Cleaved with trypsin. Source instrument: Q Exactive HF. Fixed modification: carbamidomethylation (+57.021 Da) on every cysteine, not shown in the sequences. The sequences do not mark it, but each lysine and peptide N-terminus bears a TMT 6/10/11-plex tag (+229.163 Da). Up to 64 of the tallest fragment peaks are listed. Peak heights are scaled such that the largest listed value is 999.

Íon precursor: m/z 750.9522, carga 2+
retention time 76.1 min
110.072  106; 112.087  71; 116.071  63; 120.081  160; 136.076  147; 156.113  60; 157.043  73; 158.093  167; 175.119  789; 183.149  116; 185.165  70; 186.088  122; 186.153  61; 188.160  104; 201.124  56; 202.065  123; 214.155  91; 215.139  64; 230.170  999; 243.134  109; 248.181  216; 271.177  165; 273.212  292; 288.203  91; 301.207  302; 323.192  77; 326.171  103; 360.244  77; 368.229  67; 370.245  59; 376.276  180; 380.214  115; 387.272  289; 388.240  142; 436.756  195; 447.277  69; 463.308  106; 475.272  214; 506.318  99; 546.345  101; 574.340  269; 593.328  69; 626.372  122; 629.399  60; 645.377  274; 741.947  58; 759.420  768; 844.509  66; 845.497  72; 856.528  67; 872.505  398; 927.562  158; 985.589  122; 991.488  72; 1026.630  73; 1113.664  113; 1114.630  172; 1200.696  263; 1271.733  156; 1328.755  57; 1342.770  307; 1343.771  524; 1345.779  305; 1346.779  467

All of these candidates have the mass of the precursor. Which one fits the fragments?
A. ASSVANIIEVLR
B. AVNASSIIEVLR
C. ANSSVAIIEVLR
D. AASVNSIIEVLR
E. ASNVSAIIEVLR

The answer is ASSVANIIEVLR, option A. Series b and y, matched ions: 18 for A, 10 for B, 10 for C, 10 for D and 12 for E.

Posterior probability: 0.99
Fragment assignments:
- 112.087: immonium R-NH3
- 158.093: y1-NH3
- 175.119: y1
- 186.088: internal AN
- 215.139: internal IE-CO
- 230.170: tag ion
- 243.134: internal IE
- 271.177: y2-NH3
- 273.212: a1
- 288.203: y2
- 301.207: b1
- 360.244: a2
- 370.245: y3-NH3
- 387.272: y3
- 388.240: b2
- 447.277: a3
- 475.272: b3
- 546.345: a4
- 574.340: b4
- 629.399: y5
- 645.377: b5
- 741.947: prec-H2O++
- 759.420: b6
- 844.509: a7
- 856.528: y7
- 872.505: b7
- 927.562: y8
- 985.589: b8
- 1026.630: y9
- 1113.664: y10
- 1114.630: b9
- 1200.696: y11